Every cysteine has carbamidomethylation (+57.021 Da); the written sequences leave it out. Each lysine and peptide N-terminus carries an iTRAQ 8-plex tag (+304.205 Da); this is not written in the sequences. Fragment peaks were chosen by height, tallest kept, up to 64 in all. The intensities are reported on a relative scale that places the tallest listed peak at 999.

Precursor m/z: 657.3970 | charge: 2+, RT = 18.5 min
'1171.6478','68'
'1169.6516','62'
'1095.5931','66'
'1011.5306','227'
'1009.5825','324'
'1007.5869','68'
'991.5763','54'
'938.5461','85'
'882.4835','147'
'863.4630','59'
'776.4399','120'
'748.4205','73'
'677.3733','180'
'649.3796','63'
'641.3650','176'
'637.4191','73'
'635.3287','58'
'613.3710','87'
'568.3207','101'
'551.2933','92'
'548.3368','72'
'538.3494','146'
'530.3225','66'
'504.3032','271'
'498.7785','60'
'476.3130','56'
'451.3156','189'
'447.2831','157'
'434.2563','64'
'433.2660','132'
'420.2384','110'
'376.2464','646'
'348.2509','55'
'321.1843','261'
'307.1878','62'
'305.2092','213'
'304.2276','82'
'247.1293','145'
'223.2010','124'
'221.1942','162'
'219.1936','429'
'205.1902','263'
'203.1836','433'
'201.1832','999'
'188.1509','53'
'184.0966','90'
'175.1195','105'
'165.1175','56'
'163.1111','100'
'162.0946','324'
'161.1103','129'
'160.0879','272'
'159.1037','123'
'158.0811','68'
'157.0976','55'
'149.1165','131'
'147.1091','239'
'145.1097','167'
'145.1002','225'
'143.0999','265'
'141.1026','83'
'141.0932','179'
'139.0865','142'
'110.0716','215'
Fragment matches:
451.32,y1 +K
538.35,y2 +S
637.42,y3 +V
434.26,y5(2+) +TE
938.55,y6 +A
376.25,b1 +A
447.28,b2 +A
548.34,b3 +T
677.37,b4 +E
776.44,b5 +V
863.46,b6 +S
530.32,b3-18
348.25,a1
649.38,a4
305.21,cleaved tag
Peptide: AATEVSK (very high)
Molecular formula: C43[13C]14H100N14[15N]2O18
Theoretical neutral mass: 1312.7812 Da
Share of listed intensity explained: 21%
Backbone bonds with an ion: 6 of 6
Observed mass: 1312.779 Da
Stretches of unproven order: none

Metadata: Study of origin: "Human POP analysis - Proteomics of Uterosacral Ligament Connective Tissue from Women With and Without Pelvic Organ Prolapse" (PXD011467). The sample under study is from Homo sapiens. Conditions of this sample: material: uterosacral ligament connective tissue. The sample was digested using trypsin. Which instrument? Q Exactive.